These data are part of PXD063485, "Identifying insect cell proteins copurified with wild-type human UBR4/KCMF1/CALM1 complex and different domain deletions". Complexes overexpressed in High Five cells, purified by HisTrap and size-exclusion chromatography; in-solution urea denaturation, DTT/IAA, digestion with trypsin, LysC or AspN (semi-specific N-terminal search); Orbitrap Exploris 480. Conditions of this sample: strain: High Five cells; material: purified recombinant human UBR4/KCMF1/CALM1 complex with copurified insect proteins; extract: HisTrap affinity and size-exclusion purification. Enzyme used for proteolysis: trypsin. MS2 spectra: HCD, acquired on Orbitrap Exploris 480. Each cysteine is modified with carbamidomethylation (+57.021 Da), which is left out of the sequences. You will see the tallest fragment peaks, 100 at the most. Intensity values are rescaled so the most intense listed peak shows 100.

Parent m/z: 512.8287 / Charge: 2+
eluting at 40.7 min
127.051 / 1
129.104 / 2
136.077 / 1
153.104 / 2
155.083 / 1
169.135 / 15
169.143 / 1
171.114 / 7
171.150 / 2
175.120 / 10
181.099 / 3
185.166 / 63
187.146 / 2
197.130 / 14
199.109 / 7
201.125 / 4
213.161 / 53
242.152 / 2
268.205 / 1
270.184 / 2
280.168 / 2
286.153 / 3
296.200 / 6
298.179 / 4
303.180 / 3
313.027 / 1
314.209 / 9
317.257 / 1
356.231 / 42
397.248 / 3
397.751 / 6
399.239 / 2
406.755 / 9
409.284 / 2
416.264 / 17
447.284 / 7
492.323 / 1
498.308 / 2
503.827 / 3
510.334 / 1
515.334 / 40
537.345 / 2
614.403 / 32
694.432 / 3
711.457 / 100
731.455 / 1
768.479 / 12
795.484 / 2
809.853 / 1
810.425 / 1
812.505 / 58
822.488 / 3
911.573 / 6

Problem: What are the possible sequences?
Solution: LVTPVVLQR
Estimated confidence: firm
Other contenders: n/a

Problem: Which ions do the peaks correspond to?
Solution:
y1+: 175.120
y2+: 303.180
y3+: 416.264
y4+: 515.334
y5+: 614.403
y6+: 711.457
y6++: 356.231
y7+: 812.505
y7++: 406.755
y8+: 911.573
b2+: 213.161
b3+: 314.209
b5+: 510.334
y2-NH3+: 286.153
y3-NH3+: 399.239
y4-NH3+: 498.308
y6-NH3+: 694.432
y7-NH3+: 795.484
y7-H2O++: 397.751
y8-H2O++: 447.284
b3-H2O+: 296.200
b5-H2O+: 492.323
a2+: 185.166
precursor-H2O++: 503.827
int. PV-CO: 169.135
int. TP-CO: 171.114
int. TP-H2O: 181.099
int. PV: 197.130
int. TP: 199.109
int. VT: 201.125
int. LQ: 242.152
int. VTP-H2O: 280.168
int. VTP: 298.179
int. VTPV: 397.248
int. PVVL: 409.284
int. PVVLQ: 537.345